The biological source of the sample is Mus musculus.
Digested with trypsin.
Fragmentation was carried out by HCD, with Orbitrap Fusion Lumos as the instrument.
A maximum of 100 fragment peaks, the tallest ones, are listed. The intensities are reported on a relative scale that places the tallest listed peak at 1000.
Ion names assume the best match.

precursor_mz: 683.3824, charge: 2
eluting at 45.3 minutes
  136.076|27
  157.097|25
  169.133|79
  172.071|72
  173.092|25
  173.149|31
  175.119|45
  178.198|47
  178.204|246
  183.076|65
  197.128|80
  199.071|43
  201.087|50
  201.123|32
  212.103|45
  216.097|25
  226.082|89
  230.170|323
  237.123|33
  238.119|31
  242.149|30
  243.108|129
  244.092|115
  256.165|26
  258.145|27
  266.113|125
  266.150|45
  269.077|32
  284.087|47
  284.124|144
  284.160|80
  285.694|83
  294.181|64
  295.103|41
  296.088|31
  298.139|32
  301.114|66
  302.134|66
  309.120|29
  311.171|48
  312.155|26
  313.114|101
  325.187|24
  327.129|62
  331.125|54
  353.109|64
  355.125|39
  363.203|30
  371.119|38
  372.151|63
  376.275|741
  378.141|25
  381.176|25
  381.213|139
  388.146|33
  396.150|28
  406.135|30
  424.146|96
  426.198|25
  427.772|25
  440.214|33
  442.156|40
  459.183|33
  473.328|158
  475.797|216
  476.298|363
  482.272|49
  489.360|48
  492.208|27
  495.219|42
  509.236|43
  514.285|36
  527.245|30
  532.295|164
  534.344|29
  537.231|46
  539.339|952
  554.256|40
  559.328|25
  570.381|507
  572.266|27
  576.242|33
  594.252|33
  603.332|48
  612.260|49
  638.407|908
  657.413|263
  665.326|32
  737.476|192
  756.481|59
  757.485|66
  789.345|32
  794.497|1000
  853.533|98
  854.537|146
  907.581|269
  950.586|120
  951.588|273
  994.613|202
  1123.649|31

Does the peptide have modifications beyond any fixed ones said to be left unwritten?
Yes, it is modified: a TMT 6/10/11-plex tag on K11.

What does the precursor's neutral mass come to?
M = (m/z − 1.00728) × 2 = 1364.750 Da.

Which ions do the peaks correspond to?
imm(Y) 136.076, int GV 157.097, int GN 172.071, int SL 201.123, int NE-CO 216.097, b3-NH3 226.082, intact tag 230.170, b3 243.108, int NE 244.092, int GVV 256.165, int SLG 258.145, int GNE 301.114, int NES-H2O 313.114, int NES 331.125, b4-NH3 355.125, b4 372.151, y1 376.275, int GNES 388.146, b5-NH3 442.156, b5 459.183, y2 539.339, b6-H2O 554.256, b6 572.266, b7-NH3 612.260, y3 638.407, y4 737.476, y5 794.497, y6 907.581, y7 994.613, y8 1123.649

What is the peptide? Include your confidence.
AGNESLGVVYK(+229.16)
How sure: firm
Close rivals: none close

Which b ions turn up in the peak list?
b3, b4, b5 and b6.